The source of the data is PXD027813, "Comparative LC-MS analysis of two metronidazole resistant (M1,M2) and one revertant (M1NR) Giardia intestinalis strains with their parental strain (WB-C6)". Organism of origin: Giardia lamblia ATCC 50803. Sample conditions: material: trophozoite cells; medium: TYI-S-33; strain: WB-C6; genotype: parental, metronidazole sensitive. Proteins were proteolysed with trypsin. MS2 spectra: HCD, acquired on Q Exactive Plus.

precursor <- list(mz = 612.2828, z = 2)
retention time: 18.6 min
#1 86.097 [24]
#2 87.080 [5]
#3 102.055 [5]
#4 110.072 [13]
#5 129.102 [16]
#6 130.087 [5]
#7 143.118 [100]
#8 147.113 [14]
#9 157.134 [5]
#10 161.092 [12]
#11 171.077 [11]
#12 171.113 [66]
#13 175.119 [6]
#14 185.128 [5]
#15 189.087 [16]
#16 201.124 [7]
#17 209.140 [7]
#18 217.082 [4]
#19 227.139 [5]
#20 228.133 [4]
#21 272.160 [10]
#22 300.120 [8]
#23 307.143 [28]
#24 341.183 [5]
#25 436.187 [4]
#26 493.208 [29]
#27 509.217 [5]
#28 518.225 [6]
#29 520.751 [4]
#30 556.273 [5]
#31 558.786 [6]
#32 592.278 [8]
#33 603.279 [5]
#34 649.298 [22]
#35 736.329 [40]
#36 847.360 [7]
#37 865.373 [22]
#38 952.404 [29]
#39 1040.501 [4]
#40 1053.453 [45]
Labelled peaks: 147.113 [y1], 307.143 [y2], 436.187 [y3], 493.208 [y4], 592.278 [y5], 649.298 [y6], 736.329 [y7], 865.373 [y8], 952.404 [y9], 1053.453 [y10], 171.113 [b2], 272.160 [b3], 129.102 [y1-H2O], 130.087 [y1-NH3], 847.360 [y8-H2O], 518.225 [y10-H2O^2], 341.183 [b4-H2O], 143.118 [a2], 603.279 [precursor-H2O^2], 161.092 [int(TS-CO)], 171.077 [int(TS-H2O)], 189.087 [int(TS)], 201.124 [int(VT)], 217.082 [int(SE)], 102.055 [E immonium]
Candidates:
#1 AVTSESGVGEC(cam)K | 99%
PTMs: carbamidomethylation on C11; Monoisotopic mass: 1222.5500 Da; Error: +0.9 ppm; Bond coverage: 10 of 11; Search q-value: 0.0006; Neutral mass: 1222.551 Da; Order not fixed by the main ion series: A1-V2